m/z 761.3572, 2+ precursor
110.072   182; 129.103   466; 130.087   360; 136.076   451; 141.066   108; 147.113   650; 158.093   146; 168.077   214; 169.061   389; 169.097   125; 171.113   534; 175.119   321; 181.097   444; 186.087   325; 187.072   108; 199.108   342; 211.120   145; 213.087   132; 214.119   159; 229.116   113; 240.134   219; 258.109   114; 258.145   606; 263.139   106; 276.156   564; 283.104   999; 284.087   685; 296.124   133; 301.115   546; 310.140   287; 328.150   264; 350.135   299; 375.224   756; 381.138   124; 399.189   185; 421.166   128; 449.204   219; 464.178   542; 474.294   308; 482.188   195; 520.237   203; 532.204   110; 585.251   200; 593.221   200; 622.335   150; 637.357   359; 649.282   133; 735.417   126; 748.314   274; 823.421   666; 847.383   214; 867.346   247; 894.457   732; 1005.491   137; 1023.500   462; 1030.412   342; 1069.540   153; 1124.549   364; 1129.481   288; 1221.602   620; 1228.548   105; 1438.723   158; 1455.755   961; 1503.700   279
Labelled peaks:
m/z 147.11: y1+ +K
m/z 276.16: y2+ +E
m/z 375.22: y3+ +V
m/z 474.29: y4+ +V
m/z 637.36: y5+ +Y
m/z 823.42: y7+ +GE
m/z 894.46: y8+ +A
m/z 1023.50: y9+ +E
m/z 1124.55: y10+ +T
m/z 1221.60: y11+ +P
m/z 186.09: b2+ +QG
m/z 301.12: b3+ +D
m/z 129.10: y1-H2O+
m/z 130.09: y1-NH3+
m/z 258.15: y2-H2O+
m/z 1005.49: y9-H2O+
m/z 168.08: b2-H2O+
m/z 169.06: b2-NH3+
m/z 283.10: b3-H2O+
m/z 284.09: b3-NH3+
m/z 381.14: b4-NH3+
m/z 482.19: b5-NH3+
m/z 867.35: b9-H2O+
m/z 1030.41: b10-H2O+
m/z 1129.48: b11-H2O+
m/z 1228.55: b12-H2O+
m/z 158.09: a2+
m/z 171.11: PT-CO internal
m/z 181.10: PT-H2O internal
m/z 187.07: GE internal
m/z 199.11: PT internal
m/z 213.09: DP internal
m/z 229.12: VE internal
m/z 258.11: EAG internal
m/z 263.14: YV internal
m/z 310.14: PTE-H2O internal
m/z 328.15: PTE internal
m/z 350.14: GEY internal
m/z 399.19: PTEA internal
m/z 449.20: GEYV internal
m/z 585.25: PTEAGE internal
m/z 136.08: immonium Y
Match: QGDPTEAGEYVVEK
Posterior probability: 99%
Modifications: none
Elemental formula: C65H100N16O26
Calculated monoisotopic mass: 1520.6995 Da
Error: +0.2 ppm
Explained intensity: 75%
Bond coverage: 11 of 13
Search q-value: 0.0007
Observed mass: 1520.700 Da

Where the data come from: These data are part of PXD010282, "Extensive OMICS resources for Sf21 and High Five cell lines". Species listed for the study: Spodoptera frugiperda and Trichoplusia ni. The enzyme used for digestion was trypsin. The software merged each recognised isotope cluster into one peak at charge 1.